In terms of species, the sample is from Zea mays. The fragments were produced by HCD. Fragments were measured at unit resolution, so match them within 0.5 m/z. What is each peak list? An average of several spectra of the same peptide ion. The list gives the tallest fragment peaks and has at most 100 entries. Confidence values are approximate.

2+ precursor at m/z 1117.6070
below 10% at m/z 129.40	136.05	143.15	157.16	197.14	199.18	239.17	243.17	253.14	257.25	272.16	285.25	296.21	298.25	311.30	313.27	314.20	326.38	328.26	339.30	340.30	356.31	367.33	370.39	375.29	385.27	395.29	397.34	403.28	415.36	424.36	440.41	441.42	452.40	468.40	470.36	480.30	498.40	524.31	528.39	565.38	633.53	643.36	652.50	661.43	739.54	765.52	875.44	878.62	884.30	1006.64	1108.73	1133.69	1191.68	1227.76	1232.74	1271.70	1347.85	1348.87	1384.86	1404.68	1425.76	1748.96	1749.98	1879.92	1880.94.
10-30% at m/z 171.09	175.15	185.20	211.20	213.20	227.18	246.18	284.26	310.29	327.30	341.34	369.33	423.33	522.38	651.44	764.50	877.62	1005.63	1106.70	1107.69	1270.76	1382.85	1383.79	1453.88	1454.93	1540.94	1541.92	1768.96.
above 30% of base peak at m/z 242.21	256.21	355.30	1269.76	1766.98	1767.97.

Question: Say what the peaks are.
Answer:
136.05  Y immonium
143.15  a2
157.16  y1-H2O
171.09  b2
175.15  y1
242.21  b3
246.18  y2
327.30  a4
355.30  b4
356.31  b4 iso1
375.29  y3
440.41  a5
468.40  b5
522.38  y4
565.38  b6
651.44  y5
652.50  y5 iso1
764.50  y6
765.52  y6 iso1
877.62  y7
878.62  y7 iso1
1005.63  y8
1006.64  y8 iso1
1106.70  y9
1107.69  y9 iso1
1269.76  y10
1270.76  y10 iso1
1382.85  y11
1383.79  y11 iso1
1453.88  y12
1454.93  y12 iso1
1540.94  y13
1541.92  y13 iso1
1748.96  y15-H2O
1766.98  y15
1767.97  y15 iso1

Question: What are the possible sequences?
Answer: VAALLPESALYTQLLEFEAR (99%)

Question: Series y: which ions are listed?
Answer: y1, y2, y3, y4, y5, y6, y7, y8, y9, y10, y11, y12, y13 and y15.

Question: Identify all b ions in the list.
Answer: b2, b3, b4, b5 and b6.